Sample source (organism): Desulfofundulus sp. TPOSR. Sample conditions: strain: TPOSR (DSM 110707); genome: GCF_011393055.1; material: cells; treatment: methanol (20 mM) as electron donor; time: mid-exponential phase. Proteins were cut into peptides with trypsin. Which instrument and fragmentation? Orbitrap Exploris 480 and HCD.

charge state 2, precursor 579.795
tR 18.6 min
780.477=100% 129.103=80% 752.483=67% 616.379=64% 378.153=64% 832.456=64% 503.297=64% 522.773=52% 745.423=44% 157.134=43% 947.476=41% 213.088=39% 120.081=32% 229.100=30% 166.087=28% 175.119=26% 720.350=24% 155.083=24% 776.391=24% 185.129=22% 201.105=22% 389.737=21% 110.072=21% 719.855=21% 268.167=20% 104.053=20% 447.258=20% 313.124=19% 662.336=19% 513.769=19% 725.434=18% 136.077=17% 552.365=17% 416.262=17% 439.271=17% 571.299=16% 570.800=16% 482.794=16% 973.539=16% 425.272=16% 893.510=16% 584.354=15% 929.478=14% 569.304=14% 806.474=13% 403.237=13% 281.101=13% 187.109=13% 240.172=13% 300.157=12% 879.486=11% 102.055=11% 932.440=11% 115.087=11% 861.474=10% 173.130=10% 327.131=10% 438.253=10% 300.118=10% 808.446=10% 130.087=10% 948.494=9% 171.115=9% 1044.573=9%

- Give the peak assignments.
  175.12 (y1 +R), 416.26 (y4 +AAV), 503.30 (y5 +S), 616.38 (y6 +L), 745.42 (y7 +E), 832.46 (y8 +S), 947.48 (y9 +D), 522.77 (y10(2+) +P), 327.13 (b4), 929.48 (y9-H2O), 513.77 (y10-H2O(2+)), 300.12 (PDS internal), 102.06 (E immonium)

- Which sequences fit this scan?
  GGPDSELSAAVR
Chance of being right: 99%
Other candidates: none

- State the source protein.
  Spore coat protein JC (SAMN02745219_02250, A0A1M6I8S5, Desulfofundulus thermosubterraneus), residues 30 to 41.